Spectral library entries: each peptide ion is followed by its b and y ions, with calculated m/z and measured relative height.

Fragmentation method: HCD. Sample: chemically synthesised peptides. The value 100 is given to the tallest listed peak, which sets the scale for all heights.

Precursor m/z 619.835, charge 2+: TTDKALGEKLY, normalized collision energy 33
1) Mz=529.298 | int=100 | annotation=b10^2+
2) Mz=295.165 | int=94 | annotation=y2
3) Mz=182.081 | int=93 | annotation=y1
4) Mz=944.505 | int=82 | annotation=b9
5) Mz=472.756 | int=64 | annotation=b9^2+
6) Mz=816.410 | int=58 | annotation=b8
7) Mz=517.262 | int=48 | annotation=b5
8) Mz=630.346 | int=42 | annotation=b6
9) Mz=203.103 | int=36 | annotation=b2
10) Mz=722.408 | int=27 | annotation=y6
11) Mz=793.445 | int=26 | annotation=y7
12) Mz=609.324 | int=25 | annotation=y5
13) Mz=423.260 | int=22 | annotation=y3
14) Mz=1036.567 | int=21 | annotation=y9
15) Mz=446.225 | int=20 | annotation=b4
16) Mz=518.787 | int=16 | annotation=y9^2+
17) Mz=687.367 | int=15 | annotation=b7
18) Mz=1057.589 | int=15 | annotation=b10
19) Mz=318.130 | int=12 | annotation=b3
20) Mz=569.311 | int=12 | annotation=y10^2+
21) Mz=461.274 | int=10 | annotation=y8^2+
22) Mz=921.540 | int=9 | annotation=y8
23) Mz=552.303 | int=7 | annotation=y4

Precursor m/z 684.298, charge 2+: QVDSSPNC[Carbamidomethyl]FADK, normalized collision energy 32
1) Mz=851.372 | int=100 | annotation=y7
2) Mz=1140.463 | int=51 | annotation=y10
3) Mz=938.404 | int=26 | annotation=y8
4) Mz=426.189 | int=23 | annotation=y7^2+
5) Mz=1025.436 | int=21 | annotation=y9
6) Mz=262.140 | int=16 | annotation=y2
7) Mz=333.177 | int=16 | annotation=y3
8) Mz=480.245 | int=16 | annotation=y4
9) Mz=640.276 | int=16 | annotation=y5
10) Mz=228.134 | int=14 | annotation=b2
11) Mz=147.113 | int=12 | annotation=y1
12) Mz=754.319 | int=12 | annotation=y6
13) Mz=469.705 | int=6 | annotation=y8^2+
14) Mz=1239.531 | int=5 | annotation=y11
15) Mz=343.161 | int=4 | annotation=b3
16) Mz=430.193 | int=1 | annotation=b4
17) Mz=1221.484 | int=1 | annotation=b11

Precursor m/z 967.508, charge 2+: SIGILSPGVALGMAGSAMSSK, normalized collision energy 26
1) Mz=1363.671 | int=100 | annotation=y15
2) Mz=1450.703 | int=42 | annotation=y16
3) Mz=371.229 | int=37 | annotation=b4
4) Mz=1110.528 | int=35 | annotation=y12
5) Mz=682.339 | int=33 | annotation=y15^2+
6) Mz=926.407 | int=29 | annotation=y10
7) Mz=258.145 | int=19 | annotation=b3
8) Mz=1039.491 | int=19 | annotation=y11
9) Mz=484.313 | int=17 | annotation=b5
10) Mz=571.345 | int=17 | annotation=b6
11) Mz=1563.787 | int=17 | annotation=y17
12) Mz=725.855 | int=15 | annotation=y16^2+
13) Mz=824.488 | int=12 | annotation=b9
14) Mz=667.308 | int=10 | annotation=y7
15) Mz=738.345 | int=10 | annotation=y8
16) Mz=782.397 | int=10 | annotation=y17^2+
17) Mz=867.450 | int=10 | annotation=y19^2+
18) Mz=201.123 | int=8 | annotation=b2
19) Mz=895.525 | int=8 | annotation=b10
20) Mz=1266.618 | int=8 | annotation=y14
21) Mz=321.177 | int=6 | annotation=y3
22) Mz=452.217 | int=6 | annotation=y4
23) Mz=869.386 | int=6 | annotation=y9
24) Mz=1008.609 | int=6 | annotation=b11
25) Mz=147.113 | int=4 | annotation=y1
26) Mz=1209.597 | int=4 | annotation=y13
27) Mz=523.254 | int=2 | annotation=y5

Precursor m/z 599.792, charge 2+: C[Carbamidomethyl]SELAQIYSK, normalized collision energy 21
1) Mz=709.388 | int=100 | annotation=y6
2) Mz=951.515 | int=77 | annotation=y8
3) Mz=822.472 | int=66 | annotation=y7
4) Mz=377.113 | int=65 | annotation=b3
5) Mz=248.070 | int=57 | annotation=b2
6) Mz=397.208 | int=49 | annotation=y3
7) Mz=638.351 | int=42 | annotation=y5
8) Mz=490.197 | int=41 | annotation=b4
9) Mz=234.145 | int=32 | annotation=y2
10) Mz=510.292 | int=28 | annotation=y4
11) Mz=802.376 | int=26 | annotation=b7
12) Mz=1038.547 | int=21 | annotation=y9
13) Mz=561.234 | int=20 | annotation=b5
14) Mz=147.113 | int=14 | annotation=y1
15) Mz=689.292 | int=13 | annotation=b6
16) Mz=965.440 | int=12 | annotation=b8
17) Mz=476.261 | int=4 | annotation=y8^2+
18) Mz=1052.472 | int=4 | annotation=b9

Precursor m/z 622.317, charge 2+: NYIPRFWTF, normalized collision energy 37
1) Mz=853.436 | int=100 | annotation=y6
2) Mz=278.114 | int=25 | annotation=b2
3) Mz=966.520 | int=25 | annotation=y7
4) Mz=391.198 | int=14 | annotation=b3
5) Mz=166.086 | int=11 | annotation=y1
6) Mz=267.134 | int=6 | annotation=y2
7) Mz=644.352 | int=5 | annotation=b5
8) Mz=756.383 | int=3 | annotation=y5
9) Mz=791.420 | int=2 | annotation=b6
10) Mz=977.499 | int=2 | annotation=b7
11) Mz=1129.583 | int=1 | annotation=y8

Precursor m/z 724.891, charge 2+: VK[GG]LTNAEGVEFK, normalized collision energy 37
1) Mz=294.181 | int=100 | annotation=y2
2) Mz=994.484 | int=99 | annotation=y9
3) Mz=1107.568 | int=98 | annotation=y10
4) Mz=579.314 | int=85 | annotation=y5
5) Mz=147.113 | int=52 | annotation=y1
6) Mz=423.224 | int=47 | annotation=y3
7) Mz=893.436 | int=42 | annotation=y8
8) Mz=779.393 | int=41 | annotation=y7
9) Mz=708.356 | int=35 | annotation=y6
10) Mz=455.298 | int=21 | annotation=b3
11) Mz=522.292 | int=19 | annotation=y4
12) Mz=342.214 | int=17 | annotation=b2
13) Mz=927.489 | int=11 | annotation=b8
14) Mz=675.357 | int=5 | annotation=y11^2+
15) Mz=741.425 | int=5 | annotation=b6

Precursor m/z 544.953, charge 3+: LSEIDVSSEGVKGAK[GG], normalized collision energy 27
1) Mz=201.123 | int=100 | annotation=b2
2) Mz=330.166 | int=79 | annotation=b3
3) Mz=673.399 | int=76 | annotation=y6
4) Mz=976.506 | int=76 | annotation=y9
5) Mz=760.384 | int=68 | annotation=y14^2+
6) Mz=261.156 | int=61 | annotation=y1
7) Mz=595.804 | int=56 | annotation=y11^2+
8) Mz=488.757 | int=55 | annotation=y9^2+
9) Mz=652.346 | int=54 | annotation=y12^2+
10) Mz=517.309 | int=45 | annotation=y4
11) Mz=889.474 | int=41 | annotation=y8
12) Mz=616.378 | int=31 | annotation=y5
13) Mz=716.868 | int=31 | annotation=y13^2+
14) Mz=389.214 | int=28 | annotation=y3
15) Mz=802.442 | int=26 | annotation=y7
16) Mz=558.277 | int=25 | annotation=b5
17) Mz=538.291 | int=24 | annotation=y10^2+
18) Mz=1190.601 | int=18 | annotation=y11
19) Mz=443.250 | int=16 | annotation=b4
20) Mz=332.193 | int=12 | annotation=y2
21) Mz=1075.574 | int=12 | annotation=y10
22) Mz=657.345 | int=11 | annotation=b6
23) Mz=445.241 | int=10 | annotation=y8^2+
24) Mz=651.333 | int=6 | annotation=b13^2+
25) Mz=308.692 | int=5 | annotation=y5^2+
26) Mz=337.203 | int=5 | annotation=y6^2+
27) Mz=401.725 | int=4 | annotation=y7^2+
28) Mz=744.377 | int=4 | annotation=b7
29) Mz=259.158 | int=2 | annotation=y4^2+
30) Mz=686.851 | int=2 | annotation=b14^2+
31) Mz=831.409 | int=1 | annotation=b8
32) Mz=1017.474 | int=1 | annotation=b10
33) Mz=1303.685 | int=1 | annotation=y12

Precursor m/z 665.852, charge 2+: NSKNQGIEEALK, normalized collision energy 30
1) Mz=1001.526 | int=100 | annotation=y9
2) Mz=759.425 | int=51 | annotation=y7
3) Mz=330.177 | int=26 | annotation=b3
4) Mz=147.113 | int=22 | annotation=y1
5) Mz=608.830 | int=20 | annotation=y11^2+
6) Mz=887.483 | int=20 | annotation=y8
7) Mz=589.319 | int=19 | annotation=y5
8) Mz=444.220 | int=16 | annotation=b4
9) Mz=331.234 | int=14 | annotation=y3
10) Mz=260.197 | int=11 | annotation=y2
11) Mz=460.277 | int=11 | annotation=y4
12) Mz=1071.506 | int=9 | annotation=b10
13) Mz=702.403 | int=6 | annotation=y6
14) Mz=742.384 | int=6 | annotation=b7
15) Mz=871.427 | int=6 | annotation=b8
16) Mz=572.279 | int=5 | annotation=b5
17) Mz=1184.591 | int=5 | annotation=b11

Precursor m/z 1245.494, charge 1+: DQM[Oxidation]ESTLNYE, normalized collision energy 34
1) Mz=391.128 | int=100 | annotation=b3
2) Mz=520.171 | int=90 | annotation=b4
3) Mz=244.093 | int=64 | annotation=b2
4) Mz=311.124 | int=18 | annotation=y2
5) Mz=607.203 | int=14 | annotation=b5
6) Mz=425.167 | int=7 | annotation=y3
7) Mz=821.335 | int=7 | annotation=b7
8) Mz=708.250 | int=5 | annotation=b6
9) Mz=1098.441 | int=5 | annotation=b9
10) Mz=935.378 | int=3 | annotation=b8

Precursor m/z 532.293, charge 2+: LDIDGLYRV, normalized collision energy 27
1) Mz=722.383 | int=100 | annotation=y6
2) Mz=835.467 | int=65 | annotation=y7
3) Mz=607.356 | int=62 | annotation=y5
4) Mz=229.118 | int=55 | annotation=b2
5) Mz=950.494 | int=40 | annotation=y8
6) Mz=437.251 | int=21 | annotation=y3
7) Mz=457.229 | int=9 | annotation=b4
8) Mz=418.237 | int=8 | annotation=y7^2+
9) Mz=550.335 | int=8 | annotation=y4
10) Mz=274.187 | int=6 | annotation=y2
11) Mz=342.202 | int=6 | annotation=b3
12) Mz=473.753 | int=5 | annotation=b8^2+
13) Mz=514.251 | int=3 | annotation=b5
14) Mz=118.086 | int=2 | annotation=y1

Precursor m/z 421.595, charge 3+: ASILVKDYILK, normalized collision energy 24
1) Mz=596.371 | int=100 | annotation=y10^2+
2) Mz=552.855 | int=84 | annotation=y9^2+
3) Mz=496.313 | int=67 | annotation=y8^2+
4) Mz=439.771 | int=23 | annotation=y7^2+
5) Mz=779.466 | int=16 | annotation=y6
6) Mz=159.076 | int=15 | annotation=b2
7) Mz=878.535 | int=12 | annotation=y7
8) Mz=390.237 | int=10 | annotation=y6^2+
9) Mz=651.371 | int=9 | annotation=y5
10) Mz=147.113 | int=8 | annotation=y1
11) Mz=260.197 | int=6 | annotation=y2
12) Mz=536.344 | int=4 | annotation=y4
13) Mz=991.619 | int=4 | annotation=y8
14) Mz=727.435 | int=3 | annotation=b7
15) Mz=272.160 | int=2 | annotation=b3
16) Mz=373.281 | int=2 | annotation=y3
17) Mz=385.245 | int=2 | annotation=b4

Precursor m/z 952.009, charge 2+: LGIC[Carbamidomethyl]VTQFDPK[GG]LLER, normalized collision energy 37
1) Mz=869.520 | int=100 | annotation=y6
2) Mz=1360.722 | int=15 | annotation=y10
3) Mz=175.119 | int=11 | annotation=y1
4) Mz=1131.616 | int=9 | annotation=y8
5) Mz=984.547 | int=7 | annotation=y7
6) Mz=284.197 | int=6 | annotation=b3
7) Mz=171.113 | int=5 | annotation=b2
8) Mz=417.246 | int=5 | annotation=y3
9) Mz=1259.674 | int=5 | annotation=y9
10) Mz=1459.790 | int=5 | annotation=y11
11) Mz=304.162 | int=4 | annotation=y2
12) Mz=444.228 | int=4 | annotation=b4
13) Mz=530.330 | int=4 | annotation=y4
14) Mz=772.468 | int=2 | annotation=y5

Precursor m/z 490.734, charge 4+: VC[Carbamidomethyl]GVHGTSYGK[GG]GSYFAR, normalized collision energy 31
1) Mz=700.341 | int=100 | annotation=y6
2) Mz=556.288 | int=30 | annotation=y4
3) Mz=643.320 | int=26 | annotation=y5
4) Mz=393.224 | int=25 | annotation=y3
5) Mz=260.106 | int=11 | annotation=b2
6) Mz=471.743 | int=10 | annotation=y7^2+
7) Mz=175.119 | int=8 | annotation=y1
8) Mz=246.156 | int=8 | annotation=y2
9) Mz=620.953 | int=8 | annotation=y16^3+
10) Mz=500.254 | int=6 | annotation=y8^2+
11) Mz=553.255 | int=6 | annotation=b5
12) Mz=595.939 | int=6 | annotation=b16^3+
13) Mz=999.501 | int=6 | annotation=y8
14) Mz=317.128 | int=5 | annotation=b3
15) Mz=548.602 | int=5 | annotation=y14^3+
16) Mz=772.866 | int=5 | annotation=y13^2+
17) Mz=277.131 | int=4 | annotation=b5^2+
18) Mz=625.302 | int=4 | annotation=y10^2+
19) Mz=798.356 | int=4 | annotation=b8
20) Mz=942.479 | int=4 | annotation=y7
21) Mz=567.609 | int=3 | annotation=y15^3+
22) Mz=675.826 | int=3 | annotation=y11^2+
23) Mz=704.336 | int=3 | annotation=y12^2+
24) Mz=416.196 | int=2 | annotation=b4
25) Mz=420.865 | int=2 | annotation=b11^3+
26) Mz=509.724 | int=2 | annotation=b10^2+
27) Mz=515.580 | int=2 | annotation=y13^3+
28) Mz=610.277 | int=2 | annotation=b6
29) Mz=711.324 | int=2 | annotation=b7
30) Mz=961.420 | int=2 | annotation=b9
31) Mz=278.648 | int=1 | annotation=y4^2+
32) Mz=356.166 | int=1 | annotation=b7^2+
33) Mz=572.260 | int=1 | annotation=b15^3+
34) Mz=1018.441 | int=1 | annotation=b10